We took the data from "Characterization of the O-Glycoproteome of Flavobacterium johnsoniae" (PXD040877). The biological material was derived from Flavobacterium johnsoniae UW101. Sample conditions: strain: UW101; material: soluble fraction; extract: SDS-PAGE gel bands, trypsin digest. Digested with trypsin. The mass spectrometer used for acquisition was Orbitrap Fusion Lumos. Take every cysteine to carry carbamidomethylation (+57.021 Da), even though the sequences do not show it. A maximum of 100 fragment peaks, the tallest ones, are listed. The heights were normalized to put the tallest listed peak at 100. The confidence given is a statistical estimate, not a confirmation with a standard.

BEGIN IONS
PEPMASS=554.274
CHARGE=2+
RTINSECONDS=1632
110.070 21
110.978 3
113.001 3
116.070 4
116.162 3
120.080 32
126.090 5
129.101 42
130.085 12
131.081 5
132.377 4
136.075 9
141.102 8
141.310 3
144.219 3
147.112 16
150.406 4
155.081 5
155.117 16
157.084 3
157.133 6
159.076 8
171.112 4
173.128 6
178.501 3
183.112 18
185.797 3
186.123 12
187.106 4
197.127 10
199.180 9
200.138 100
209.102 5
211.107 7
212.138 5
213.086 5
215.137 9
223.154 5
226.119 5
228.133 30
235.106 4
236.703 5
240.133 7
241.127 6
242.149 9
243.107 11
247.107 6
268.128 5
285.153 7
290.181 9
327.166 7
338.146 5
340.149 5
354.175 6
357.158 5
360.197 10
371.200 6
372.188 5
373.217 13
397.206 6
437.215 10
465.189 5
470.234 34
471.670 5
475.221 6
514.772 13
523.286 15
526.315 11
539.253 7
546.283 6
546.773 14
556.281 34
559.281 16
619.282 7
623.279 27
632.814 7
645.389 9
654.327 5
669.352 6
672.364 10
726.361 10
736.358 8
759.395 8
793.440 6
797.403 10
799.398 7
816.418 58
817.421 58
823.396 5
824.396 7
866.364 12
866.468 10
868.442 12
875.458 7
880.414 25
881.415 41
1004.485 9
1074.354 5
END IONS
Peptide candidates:
  NLGSIADM(+15.99)SR(+28.03) (confidence 90%)
Backbone bonds with an ion: 6 of 9; Source protein: Small ribosomal subunit protein uS2 (rpsB, A5FJG9); Taxon: Flavobacterium johnsoniae; Neutral mass: 1106.533 Da; Order taken from the database: N1-L2, A6-D7, S9-R10
Peak annotations: y2 +SR(+28.03) 290.181, y3 +M(+15.99) 437.215, y5 +AD 623.279, y6 +I 736.358, y7 +S 823.396, y8 +G 880.414, b2 +NL 228.133, b3 +G 285.153, b4 +S 372.188, y1-NH3 186.123, y3-CH4SO 373.217, y5-CH4SO 559.281, y6-CH4SO 672.364, y7-CH4SO 759.395, y8-CH4SO 816.418, b2-NH3 211.107, b3-NH3 268.128, b4-H2O 354.175, a2 200.138, y8-CH4SO iso1 817.421